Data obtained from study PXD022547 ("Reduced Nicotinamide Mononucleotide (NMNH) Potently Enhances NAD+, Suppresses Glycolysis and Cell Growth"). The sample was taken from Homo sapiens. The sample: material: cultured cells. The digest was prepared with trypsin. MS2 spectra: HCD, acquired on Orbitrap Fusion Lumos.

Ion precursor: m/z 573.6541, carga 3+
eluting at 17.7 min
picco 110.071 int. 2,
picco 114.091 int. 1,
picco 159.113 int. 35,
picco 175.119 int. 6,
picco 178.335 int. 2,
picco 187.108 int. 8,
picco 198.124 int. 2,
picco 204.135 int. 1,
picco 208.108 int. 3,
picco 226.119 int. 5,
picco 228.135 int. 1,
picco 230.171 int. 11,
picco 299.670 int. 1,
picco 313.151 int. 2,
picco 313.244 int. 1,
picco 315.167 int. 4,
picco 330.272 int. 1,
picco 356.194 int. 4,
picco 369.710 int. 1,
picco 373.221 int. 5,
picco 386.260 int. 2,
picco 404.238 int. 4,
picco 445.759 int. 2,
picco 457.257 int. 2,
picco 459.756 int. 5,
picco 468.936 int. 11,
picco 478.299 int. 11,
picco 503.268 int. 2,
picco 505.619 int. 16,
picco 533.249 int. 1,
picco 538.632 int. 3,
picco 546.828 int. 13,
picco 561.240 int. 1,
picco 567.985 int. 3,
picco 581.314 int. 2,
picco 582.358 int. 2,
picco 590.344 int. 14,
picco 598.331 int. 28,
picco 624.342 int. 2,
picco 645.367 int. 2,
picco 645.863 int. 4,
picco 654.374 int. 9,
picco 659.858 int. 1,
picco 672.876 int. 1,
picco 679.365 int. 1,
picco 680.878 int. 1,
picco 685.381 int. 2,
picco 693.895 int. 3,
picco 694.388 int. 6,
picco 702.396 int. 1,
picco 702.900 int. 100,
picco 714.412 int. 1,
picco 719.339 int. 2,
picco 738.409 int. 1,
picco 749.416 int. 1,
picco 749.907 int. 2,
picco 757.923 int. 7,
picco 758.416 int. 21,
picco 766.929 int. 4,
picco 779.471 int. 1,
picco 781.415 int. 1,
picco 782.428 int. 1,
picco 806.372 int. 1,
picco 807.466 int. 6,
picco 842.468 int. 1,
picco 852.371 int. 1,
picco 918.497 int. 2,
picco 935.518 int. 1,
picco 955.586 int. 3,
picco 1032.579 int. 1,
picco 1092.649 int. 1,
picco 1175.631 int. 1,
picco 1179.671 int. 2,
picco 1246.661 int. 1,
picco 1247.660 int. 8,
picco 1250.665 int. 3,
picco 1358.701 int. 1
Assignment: SVQPQSHK(tmt)PQPTR
Confidence in the match: very strong, 99%
Runners-up: -
Mods: a TMT 6/10/11-plex tag on K8 | Elemental formula: C71[13C]4H124N23[15N]O22 | Calculated mass: 1717.9427 Da | Intensity explained: 78% | Backbone bonds with an ion: 9 of 12 | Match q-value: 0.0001 | Stretches of unproven order: S1-V2, P9-Q10, P11-T12
Identified fragments:
- 702.90: y_10++
- 159.11: a_2
- 598.33: y_5
- 758.42: y_11-NH3++
- 590.34: y_8++
- 546.83: y_7++
- 230.17: whole tag
- 478.30: y_6++
- 468.94: y_10+++
- 654.37: y_9++
- 187.11: b_2
- 757.92: y_11-H2O++
- 175.12: y_1
- 807.47: internal PQSHK(tmt)
- 694.39: y_10-NH3++
- 226.12: internal QP
- 373.22: y_3
- 766.93: y_11++
- 645.86: y_9-NH3++
- 356.19: y_3-NH3
- 315.17: b_3
- 693.90: y_10-H2O++
- 955.59: y_6
- 567.99: precursor-NH3+++
- 1179.67: y_8
- 313.15: internal PQS
- 198.12: internal QP-CO
- 110.07: H immonium
- 582.36: internal SHK(tmt)
- 645.37: y_9-H2O++
- 228.14: internal VQ
- 1092.65: y_7
- 299.67: y_5++